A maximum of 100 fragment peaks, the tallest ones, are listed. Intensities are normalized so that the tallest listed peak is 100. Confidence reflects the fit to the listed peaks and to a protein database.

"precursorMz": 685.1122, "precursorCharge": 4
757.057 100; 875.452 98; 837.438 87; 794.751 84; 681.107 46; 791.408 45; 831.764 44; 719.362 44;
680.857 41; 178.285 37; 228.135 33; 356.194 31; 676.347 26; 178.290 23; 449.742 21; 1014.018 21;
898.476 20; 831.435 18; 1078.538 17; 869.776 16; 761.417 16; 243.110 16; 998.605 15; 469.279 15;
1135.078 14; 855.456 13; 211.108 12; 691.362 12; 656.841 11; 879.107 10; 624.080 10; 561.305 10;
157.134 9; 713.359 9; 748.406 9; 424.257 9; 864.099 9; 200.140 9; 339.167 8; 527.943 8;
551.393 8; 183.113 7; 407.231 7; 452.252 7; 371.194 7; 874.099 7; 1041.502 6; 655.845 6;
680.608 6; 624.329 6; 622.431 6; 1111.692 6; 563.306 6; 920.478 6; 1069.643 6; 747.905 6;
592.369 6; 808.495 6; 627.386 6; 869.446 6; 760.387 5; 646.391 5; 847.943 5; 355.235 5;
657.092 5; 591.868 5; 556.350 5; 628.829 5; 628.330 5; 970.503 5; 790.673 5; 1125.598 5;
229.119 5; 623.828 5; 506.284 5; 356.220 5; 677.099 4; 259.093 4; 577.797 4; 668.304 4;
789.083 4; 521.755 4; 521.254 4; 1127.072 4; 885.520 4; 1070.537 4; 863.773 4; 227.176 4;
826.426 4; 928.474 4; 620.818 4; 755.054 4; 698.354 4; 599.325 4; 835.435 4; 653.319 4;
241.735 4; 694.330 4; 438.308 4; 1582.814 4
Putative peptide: INQLLESTEKPLMDNIHDTLSGLR [0.99]
PTMs: none; Precursor error: +2.9 ppm; Residues whose order the peaks leave open: T8-E9, P11-M13, T19-R24
Annotated peaks:
646.391,y6
761.417,y7 +D
898.476,y8 +H
449.742,y8²⁺
506.284,y9²⁺ +I
1125.598,y10 +N
563.306,y10²⁺
620.818,y11²⁺ +D
791.408,y14²⁺ +PLM
527.943,y14³⁺
855.456,y15²⁺ +K
970.503,y17²⁺ +TE
1014.018,y18²⁺ +S
676.347,y18³⁺
1078.538,y19²⁺ +E
719.362,y19³⁺
1135.078,y20²⁺ +L
757.057,y20³⁺
794.751,y21³⁺ +L
837.438,y22³⁺ +Q
628.330,y22⁴⁺
875.452,y23³⁺ +N
656.841,y23⁴⁺
228.135,b2 +IN
356.194,b3 +Q
469.279,b4 +L
920.478,b16²⁺
211.108,b2-NH3
339.167,b3-NH3
452.252,b4-NH3
200.140,a2
680.608,precursor-H2O⁴⁺
680.857,precursor-NH3⁴⁺
227.176,int(LL)
243.110,int(NQ)
355.235,int(QLL)
356.220,int(LLE)
657.092,y23⁴⁺ 13C
681.107,precursor-NH3⁴⁺ 13C

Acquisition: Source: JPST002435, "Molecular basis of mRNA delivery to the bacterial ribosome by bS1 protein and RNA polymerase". The sample was taken from Escherichia coli. Whole-cell cross-linking of E. coli, RpoB pull-down, digestion, peptide size-exclusion chromatography fractionation; LC-MS/MS on Orbitrap Fusion Lumos. The enzyme used for digestion was trypsin. The mass spectrometer used was Orbitrap Fusion Lumos, with HCD as the fragmentation method.